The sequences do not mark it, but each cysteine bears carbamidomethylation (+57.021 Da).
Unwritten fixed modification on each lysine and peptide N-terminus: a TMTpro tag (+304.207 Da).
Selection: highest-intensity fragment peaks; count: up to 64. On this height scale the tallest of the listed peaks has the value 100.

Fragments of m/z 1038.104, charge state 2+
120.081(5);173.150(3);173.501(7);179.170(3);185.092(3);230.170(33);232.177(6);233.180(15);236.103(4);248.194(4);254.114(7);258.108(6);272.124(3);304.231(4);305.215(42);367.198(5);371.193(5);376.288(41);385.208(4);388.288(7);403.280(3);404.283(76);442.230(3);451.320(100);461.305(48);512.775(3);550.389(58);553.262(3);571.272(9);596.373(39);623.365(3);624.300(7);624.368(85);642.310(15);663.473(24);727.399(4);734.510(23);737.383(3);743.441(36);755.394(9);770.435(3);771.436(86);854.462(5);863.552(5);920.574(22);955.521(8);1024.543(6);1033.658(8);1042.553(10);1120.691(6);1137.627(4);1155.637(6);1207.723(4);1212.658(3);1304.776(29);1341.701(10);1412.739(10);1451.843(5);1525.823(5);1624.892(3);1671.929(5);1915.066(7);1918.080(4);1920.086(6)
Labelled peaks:
451.320 y1 +K
550.389 y2 +V
663.473 y3 +I
734.510 y4 +A
863.552 y5 +E
920.574 y6 +G
1033.658 y7 +L
1120.691 y8 +S
1207.723 y9 +S
1304.776 y10 +P
1451.843 y11 +F
1671.929 y13 +GY
404.283 b1 +V
461.305 b2 +G
624.368 b3 +Y
771.436 b4 +F
955.521 b6 +PS
1042.553 b7 +S
1155.637 b8 +L
1212.658 b9 +G
1341.701 b10 +E
1412.739 b11 +A
1525.823 b12 +I
1624.892 b13 +V
1024.543 b7-18
1137.627 b8-18
376.288 a1
596.373 a3
743.441 a4
185.092 int. PS
254.114 int. PSS-18
258.108 int. GEA
272.124 int. PSS
371.193 int. LGEA
385.208 int. PSSL
442.230 int. PSSLG
571.272 int. PSSLGE
120.081 Imm-F
305.215 tag ion
Assignment: VGYFPSSLGEAIVK
Est. probability: 0.99
Alternatives: none
Chemical formula: C85[13C]14H157N17[15N]4O26
Cleavages seen: 13 of 13
Protein's organism: Rattus norvegicus
Stretches of unproven order: none

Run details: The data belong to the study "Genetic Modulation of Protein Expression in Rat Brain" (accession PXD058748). Sample from Rattus norvegicus. For digestion, trypsin was used. Mass spectrometer: Orbitrap Fusion. Fragmentation method: HCD.